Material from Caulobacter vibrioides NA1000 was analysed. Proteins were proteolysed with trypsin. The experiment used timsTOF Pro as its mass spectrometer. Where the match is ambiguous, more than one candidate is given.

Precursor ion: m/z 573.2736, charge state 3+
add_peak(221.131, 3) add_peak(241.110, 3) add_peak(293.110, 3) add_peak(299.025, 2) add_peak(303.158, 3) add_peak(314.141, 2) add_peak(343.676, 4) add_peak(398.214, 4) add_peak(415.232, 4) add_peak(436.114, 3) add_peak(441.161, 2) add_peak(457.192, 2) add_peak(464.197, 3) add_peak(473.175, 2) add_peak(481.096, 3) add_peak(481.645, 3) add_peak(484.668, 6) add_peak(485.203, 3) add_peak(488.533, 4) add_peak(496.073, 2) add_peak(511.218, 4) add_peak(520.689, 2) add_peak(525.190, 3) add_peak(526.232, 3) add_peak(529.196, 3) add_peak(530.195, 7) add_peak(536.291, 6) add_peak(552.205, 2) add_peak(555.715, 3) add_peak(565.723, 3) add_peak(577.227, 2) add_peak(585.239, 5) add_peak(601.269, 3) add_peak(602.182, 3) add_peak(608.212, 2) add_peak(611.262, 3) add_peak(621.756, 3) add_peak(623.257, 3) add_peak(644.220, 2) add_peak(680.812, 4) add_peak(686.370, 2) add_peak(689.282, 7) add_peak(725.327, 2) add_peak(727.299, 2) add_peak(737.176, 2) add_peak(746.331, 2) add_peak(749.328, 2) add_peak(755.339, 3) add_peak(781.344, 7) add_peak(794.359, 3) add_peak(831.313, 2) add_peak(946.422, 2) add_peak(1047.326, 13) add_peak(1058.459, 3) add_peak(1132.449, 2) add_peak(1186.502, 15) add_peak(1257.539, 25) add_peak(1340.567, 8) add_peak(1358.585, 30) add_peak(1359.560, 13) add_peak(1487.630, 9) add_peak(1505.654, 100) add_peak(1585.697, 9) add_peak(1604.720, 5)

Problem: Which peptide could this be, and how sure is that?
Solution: LVFTAQNYHDMHNK - 0.99

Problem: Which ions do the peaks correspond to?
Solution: 398.214 = y_3, 781.344 = y_6, 1186.502 = y_9, 1257.539 = y_10, 1358.585 = y_11, 1505.654 = y_12, 1604.720 = y_13, 585.239 = y_9-NH3^2, 1340.567 = y_11-H2O, 794.359 = y_13-NH3^2, 530.195 = internal NYHD

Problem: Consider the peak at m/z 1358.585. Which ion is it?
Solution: The peak at m/z 1358.585 is assigned to y_11, which represents the last 11 residues (TAQNYHDMHNK), charge 1+.